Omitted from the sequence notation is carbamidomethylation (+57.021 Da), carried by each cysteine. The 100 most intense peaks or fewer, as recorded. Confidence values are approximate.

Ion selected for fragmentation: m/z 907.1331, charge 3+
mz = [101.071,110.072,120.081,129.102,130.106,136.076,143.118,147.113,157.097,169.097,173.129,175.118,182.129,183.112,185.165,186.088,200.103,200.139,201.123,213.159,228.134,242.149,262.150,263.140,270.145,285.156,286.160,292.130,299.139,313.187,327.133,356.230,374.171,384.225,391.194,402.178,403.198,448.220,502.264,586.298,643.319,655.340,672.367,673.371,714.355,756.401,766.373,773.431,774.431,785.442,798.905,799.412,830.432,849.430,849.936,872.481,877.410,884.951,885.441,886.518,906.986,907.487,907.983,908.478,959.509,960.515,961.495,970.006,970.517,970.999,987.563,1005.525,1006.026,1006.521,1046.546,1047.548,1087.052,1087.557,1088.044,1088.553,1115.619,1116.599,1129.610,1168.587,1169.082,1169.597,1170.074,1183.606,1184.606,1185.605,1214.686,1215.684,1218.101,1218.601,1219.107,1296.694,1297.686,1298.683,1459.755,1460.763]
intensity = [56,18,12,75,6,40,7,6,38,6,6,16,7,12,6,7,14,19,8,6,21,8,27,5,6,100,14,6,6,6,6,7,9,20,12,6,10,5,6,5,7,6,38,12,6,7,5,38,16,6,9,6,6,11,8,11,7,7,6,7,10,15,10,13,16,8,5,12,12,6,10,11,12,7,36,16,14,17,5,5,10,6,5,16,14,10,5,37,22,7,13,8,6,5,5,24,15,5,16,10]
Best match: GVQVYYAGIATHYLHSSSLPALESR 0.99
Modified residues: none | Calculated mass: 2718.3766 Da | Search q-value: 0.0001 | Protein match: Small ribosomal subunit protein mS47 (ehd3, Q1K7A4) | Organism: Neurospora crassa | Neutral mass: 2718.377 Da | Stretches of unproven order: G1-V2, G8-I9, P20-L22
Assignments: 285.16: b(3) | 129.10: a(2) | 101.07: immonium Q | 136.08: immonium Y | 157.10: b(2) | 672.37: y(6) | 1183.61: y(11) | 1046.55: y(10) | 262.15: y(2) | 1296.69: y(12) | 1184.61: y(11) M+1 | 228.13: VQ internal | 384.23: b(4) | 200.14: VQ-CO internal | 110.07: immonium H | 1087.56: y(20)^2+ M+1 | 959.51: y(9) | 175.12: y(1) | 1047.55: y(10) M+1 | 1459.76: y(13) | 1168.59: y(21)^2+ | 1297.69: y(12) M+1 | 1087.05: y(20)^2+ | 1169.08: y(21)^2+ M+1 | 286.16: b(3) M+1 | 1006.03: y(19)^2+ M+1 | 183.11: SL-H2O internal | 391.19: y(3) | 673.37: y(6) M+1 | 970.01: y(18)^2+ | 1005.53: y(19)^2+ | 849.43: y(15)^2+ | 872.48: y(8) | 1460.76: y(13) M+1 | 374.17: y(3)-NH3 | 798.91: y(14)^2+ | 960.52: y(9) M+1 | 201.12: SL internal | 849.94: y(15)^2+ M+1 | 242.15: AGI internal | 884.95: y(16)^2+ | 1006.52: y(19)^2+ M+2 | 356.23: a(4) | 1185.61: y(11) M+2 | 313.19: AGIA internal | 655.34: y(6)-NH3 | 785.44: y(7) | 799.41: y(14)^2+ M+1 | 1218.10: y(22)^2+ | 299.14: YY-CO internal | 402.18: THY internal | 292.13: YAG internal | 169.10: PA internal | 327.13: YY internal | 130.11: a(2) M+1 | 173.13: SL-CO internal | 1298.68: y(12) M+2 | 263.14: VY internal | 1219.11: y(22)^2+ M+2 | 961.50: y(18)-NH3^2+ | 1218.60: y(22)^2+ M+1

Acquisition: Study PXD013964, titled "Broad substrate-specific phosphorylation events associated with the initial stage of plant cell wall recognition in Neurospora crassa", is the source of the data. The material is from Neurospora crassa. Conditions of this sample: strain: FGSC 2489; genotype: wild type; medium: Vogel's salts, pre-grown on 2% sucrose; treatment: glucomannodextrins; dose: 2 mM; time: 2 minute. Peptides were produced with trypsin as the protease. Analysis was carried out on Q Exactive.